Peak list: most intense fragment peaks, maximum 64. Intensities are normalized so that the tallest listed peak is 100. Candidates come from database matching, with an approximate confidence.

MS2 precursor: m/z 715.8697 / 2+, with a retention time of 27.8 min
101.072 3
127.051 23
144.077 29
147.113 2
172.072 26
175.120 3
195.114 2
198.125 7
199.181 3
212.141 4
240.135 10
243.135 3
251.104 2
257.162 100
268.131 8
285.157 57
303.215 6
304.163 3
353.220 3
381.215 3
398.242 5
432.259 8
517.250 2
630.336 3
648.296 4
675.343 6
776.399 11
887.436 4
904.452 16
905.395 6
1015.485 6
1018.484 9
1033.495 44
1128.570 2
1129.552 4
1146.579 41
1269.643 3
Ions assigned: 101.072 Q immonium | 144.077 a1 | 147.113 y1 | 172.072 b1 | 243.135 int. IE | 257.162 a2 | 268.131 b2-17 | 285.157 b2 | 303.215 y2 | 381.215 b3-17 | 398.242 b3 | 432.259 y3 | 517.250 y8(2+) | 630.336 y10(2+) | 675.343 y5 | 776.399 y6 | 904.452 y7 | 1015.485 y8-18 | 1033.495 y8 | 1128.570 y9-18 | 1129.552 y9-17 | 1146.579 y9
Likeliest peptide: [Carbamidomethyl]-NLIEQTNEERK - low, 60% or something else - low, 40%
Measured neutral mass: 1429.725 Da

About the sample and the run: The material is from Equus caballus. Sample conditions: material: synovial fluid; extract: ProteoMiner depleted. Protein digestion was performed with trypsin. Analysis was carried out on Q Exactive.